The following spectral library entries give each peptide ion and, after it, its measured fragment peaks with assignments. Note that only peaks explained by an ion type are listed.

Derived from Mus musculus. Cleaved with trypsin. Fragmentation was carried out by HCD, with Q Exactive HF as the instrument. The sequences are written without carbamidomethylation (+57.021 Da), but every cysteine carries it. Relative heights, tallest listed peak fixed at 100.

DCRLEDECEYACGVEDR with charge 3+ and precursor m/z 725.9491
175.119 44 y(1)
245.078 8 int. ED
290.080 14 int. EC
290.145 19 y(2)
317.128 8 int. CGV
419.190 26 y(3)
518.259 16 y(4)
575.277 77 y(5)
674.294 31 b(5)
735.308 96 y(6)
789.313 36 b(6)
806.345 100 y(7)
918.356 48 b(7)
969.407 55 y(8)
1078.390 18 b(8)
1179.439 8 a(9)
1207.433 69 b(9)
1370.505 9 b(10)
1441.535 14 b(11)
Reliability: firm, 99%

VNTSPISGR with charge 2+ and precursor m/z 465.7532
70.066 4 imm(P)
72.081 66 imm(V)
74.060 3 imm(T)
86.097 16 imm(L/I)
87.056 2 imm(N)
175.118 6 y(1)
183.148 3 int. PI-CO
186.123 7 a(2)
188.103 4 int. NT-CO
197.092 18 b(2)-NH3
211.143 2 int. PI
214.118 46 b(2)
216.098 8 int. NT
232.140 3 y(2)
265.158 22 y(5)^2
297.155 8 b(3)-H2O
299.670 2 y(6)-H2O^2
302.146 4 y(3)-NH3
308.673 4 y(6)^2
315.166 10 b(3)
319.171 14 y(3)
350.192 6 y(7)-H2O^2
384.186 5 b(4)-H2O
407.212 15 y(8)-H2O^2
432.256 8 y(4)
456.749 4 prec-H2O^2
512.284 2 y(5)-NH3
529.308 100 y(5)
598.334 2 y(6)-H2O
616.342 28 y(6)
699.370 2 b(7)
717.387 32 y(7)
814.407 2 y(8)-NH3
831.434 7 y(8)
Reliability: firm, 99%

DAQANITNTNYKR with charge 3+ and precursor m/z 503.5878
136.076 13 imm(Y)
159.077 86 a(2)
169.061 16 b(2)-H2O
175.119 32 y(1)
187.072 43 b(2)
297.120 26 b(3)-H2O
315.130 13 b(3)
448.734 46 y(7)^2
505.275 18 y(8)^2
562.299 14 y(9)^2
580.321 13 y(4)
597.817 31 y(10)^2
653.327 23 y(11)-NH3^2
778.385 11 y(6)-NH3
795.410 45 y(6)
879.436 14 y(7)-NH3
896.461 100 y(7)
1009.537 10 y(8)
1123.590 13 y(9)
Reliability: firm, 99%